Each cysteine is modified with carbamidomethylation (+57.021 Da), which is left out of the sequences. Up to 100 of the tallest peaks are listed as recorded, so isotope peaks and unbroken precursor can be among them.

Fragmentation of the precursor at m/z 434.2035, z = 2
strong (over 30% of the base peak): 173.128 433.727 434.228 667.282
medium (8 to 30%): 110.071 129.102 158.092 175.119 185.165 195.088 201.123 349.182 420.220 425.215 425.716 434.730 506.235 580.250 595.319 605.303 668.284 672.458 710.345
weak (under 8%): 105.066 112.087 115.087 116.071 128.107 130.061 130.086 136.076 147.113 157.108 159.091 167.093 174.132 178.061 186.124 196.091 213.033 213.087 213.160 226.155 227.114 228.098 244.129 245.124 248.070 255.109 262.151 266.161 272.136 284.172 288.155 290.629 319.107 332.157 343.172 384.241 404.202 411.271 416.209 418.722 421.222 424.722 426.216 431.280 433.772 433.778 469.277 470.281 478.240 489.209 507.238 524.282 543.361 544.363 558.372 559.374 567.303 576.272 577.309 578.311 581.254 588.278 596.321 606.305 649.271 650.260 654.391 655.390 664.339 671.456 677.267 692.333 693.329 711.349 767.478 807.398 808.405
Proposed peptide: SLSCASSR
Est. probability: 0.99
Chemical formula: C32H58N12O14S
Share of listed intensity explained: 41%
Backbone bonds with an ion: 6 of 7
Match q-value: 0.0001
Taxon: Homo sapiens
Observed mass: 866.392 Da
Residues whose order the peaks leave open: S1-L2
Marked peaks: 112.087 -> Imm-R-NH3, 157.108 -> y1-H2O, 158.092 -> y1-NH3, 173.128 -> a2, 174.132 -> a2 iso1, 175.119 -> y1, 201.123 -> b2, 245.124 -> y2-NH3, 248.070 -> internal SC, 262.151 -> y2, 288.155 -> b3, 290.629 -> y5++, 319.107 -> internal SCA, 332.157 -> y3-NH3, 349.182 -> y3, 420.220 -> y4, 421.222 -> y4 iso1, 580.250 -> y5, 581.254 -> y5 iso1, 649.271 -> y6-H2O, 650.260 -> y6-NH3, 667.282 -> y6, 668.284 -> y6 iso1

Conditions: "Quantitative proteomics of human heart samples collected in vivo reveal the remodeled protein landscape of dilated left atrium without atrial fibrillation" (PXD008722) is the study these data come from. Sample: Homo sapiens. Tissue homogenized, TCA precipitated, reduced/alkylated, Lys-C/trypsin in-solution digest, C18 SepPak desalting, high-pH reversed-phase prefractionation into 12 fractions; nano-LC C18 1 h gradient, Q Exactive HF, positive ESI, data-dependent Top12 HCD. Conditions of this sample: material: right atrium biopsy; clinical group: mitral valve regurgitation; fraction: 10. For digestion, trypsin was used. Acquired with HCD fragmentation.